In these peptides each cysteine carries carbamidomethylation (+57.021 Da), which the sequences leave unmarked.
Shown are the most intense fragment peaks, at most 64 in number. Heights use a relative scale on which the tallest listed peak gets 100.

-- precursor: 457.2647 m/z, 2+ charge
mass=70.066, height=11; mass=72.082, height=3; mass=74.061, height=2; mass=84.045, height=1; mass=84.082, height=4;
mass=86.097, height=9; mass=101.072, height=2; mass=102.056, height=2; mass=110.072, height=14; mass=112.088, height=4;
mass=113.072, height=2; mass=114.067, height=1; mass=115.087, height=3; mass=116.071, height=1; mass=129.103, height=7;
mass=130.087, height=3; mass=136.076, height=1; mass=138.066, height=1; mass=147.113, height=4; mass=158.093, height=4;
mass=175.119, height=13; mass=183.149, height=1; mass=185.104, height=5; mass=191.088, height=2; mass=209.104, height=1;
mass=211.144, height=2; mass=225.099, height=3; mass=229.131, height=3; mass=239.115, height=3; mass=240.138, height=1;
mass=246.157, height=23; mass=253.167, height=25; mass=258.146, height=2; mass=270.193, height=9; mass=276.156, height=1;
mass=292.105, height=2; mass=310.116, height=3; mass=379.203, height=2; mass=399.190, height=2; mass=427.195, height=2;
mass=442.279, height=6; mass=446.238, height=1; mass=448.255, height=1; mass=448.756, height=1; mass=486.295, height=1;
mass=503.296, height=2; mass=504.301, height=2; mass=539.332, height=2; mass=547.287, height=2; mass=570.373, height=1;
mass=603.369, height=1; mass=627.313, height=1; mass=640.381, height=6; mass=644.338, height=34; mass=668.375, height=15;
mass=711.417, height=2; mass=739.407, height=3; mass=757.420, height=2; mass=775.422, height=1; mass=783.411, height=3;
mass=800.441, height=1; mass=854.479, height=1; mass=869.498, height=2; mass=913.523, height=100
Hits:
1. IRPTAEAR 99%
Elemental formula: C38H68N14O12 | Calculated monoisotopic mass: 912.5141 Da | Precursor error: +0.8 ppm | Share of listed intensity explained: 75% | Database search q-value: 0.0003 | Protein: Fatty acid oxidation complex subunit alpha (fadJ1, A0ABY3YWH7) | Location: 388-395 | Residues whose order the peaks leave open: none
Assigned peaks:
mass=70.066, height=11 <immonium P>; mass=72.082, height=3 <?>; mass=74.061, height=2 <immonium T>; mass=84.045, height=1 <immonium E-H2O>; mass=84.082, height=4 <?>;
mass=86.097, height=9 <immonium L/I>; mass=101.072, height=2 <?>; mass=102.056, height=2 <immonium E>; mass=110.072, height=14 <?>; mass=112.088, height=4 <immonium R-NH3>;
mass=113.072, height=2 <?>; mass=114.067, height=1 <?>; mass=115.087, height=3 <?>; mass=116.071, height=1 <?>; mass=129.103, height=7 <?>;
mass=130.087, height=3 <?>; mass=136.076, height=1 <?>; mass=138.066, height=1 <?>; mass=147.113, height=4 <?>; mass=158.093, height=4 <y1-NH3>;
mass=175.119, height=13 <y1>; mass=183.149, height=1 <?>; mass=185.104, height=5 <?>; mass=191.088, height=2 <?>; mass=209.104, height=1 <?>;
mass=211.144, height=2 <?>; mass=225.099, height=3 <?>; mass=229.131, height=3 <y2-NH3>; mass=239.115, height=3 <?>; mass=240.138, height=1 <?>;
mass=246.157, height=23 <y2>; mass=253.167, height=25 <b2-NH3>; mass=258.146, height=2 <?>; mass=270.193, height=9 <b2>; mass=276.156, height=1 <?>;
mass=292.105, height=2 <?>; mass=310.116, height=3 <?>; mass=379.203, height=2 <?>; mass=399.190, height=2 <int(PTAE)>; mass=427.195, height=2 <?>;
mass=442.279, height=6 <?>; mass=446.238, height=1 <y4>; mass=448.255, height=1 <?>; mass=448.756, height=1 <precursor-NH3++>; mass=486.295, height=1 <?>;
mass=503.296, height=2 <?>; mass=504.301, height=2 <?>; mass=539.332, height=2 <b5>; mass=547.287, height=2 <y5>; mass=570.373, height=1 <?>;
mass=603.369, height=1 <?>; mass=627.313, height=1 <y6-NH3>; mass=640.381, height=6 <a6>; mass=644.338, height=34 <y6>; mass=668.375, height=15 <b6>;
mass=711.417, height=2 <a7>; mass=739.407, height=3 <b7>; mass=757.420, height=2 <?>; mass=775.422, height=1 <?>; mass=783.411, height=3 <y7-NH3>;
mass=800.441, height=1 <y7>; mass=854.479, height=1 <?>; mass=869.498, height=2 <?>; mass=913.523, height=100 <precursor>

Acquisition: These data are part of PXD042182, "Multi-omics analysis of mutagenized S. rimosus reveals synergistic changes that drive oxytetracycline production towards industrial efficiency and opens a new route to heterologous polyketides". This sample is of Streptomyces rimosus subsp. rimosus origin. Recorded for this sample: material: cells. Protease used: trypsin. Acquisition was done on Q Exactive HF. Fragments with a clear isotope pattern were recalculated as singly charged ions.